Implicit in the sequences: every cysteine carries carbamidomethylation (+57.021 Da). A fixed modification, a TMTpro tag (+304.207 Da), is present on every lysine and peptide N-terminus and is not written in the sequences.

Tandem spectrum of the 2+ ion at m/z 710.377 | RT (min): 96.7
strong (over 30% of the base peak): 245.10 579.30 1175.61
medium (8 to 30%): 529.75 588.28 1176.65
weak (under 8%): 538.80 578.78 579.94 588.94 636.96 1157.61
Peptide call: AFAAYFTVPE
Reliability: 0.60
Alternative assignments: none of these (confidence 0.40)
Neutral mass: 1418.739 Da
Peak labels: 1175.61 b8 | 245.10 y2 | 1176.65 b8+i | 1157.61 b8-18 | 538.80 b7(2+)

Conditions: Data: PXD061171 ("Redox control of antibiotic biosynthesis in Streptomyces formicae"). In terms of species, the sample is from Streptomyces formicae. The sample: material: whole-cell biomass; medium: SFM agar; time: 5 days growth. Protease used: trypsin. Acquired on Orbitrap Eclipse with CID. MS2 resolution: low (0.5 m/z tolerance).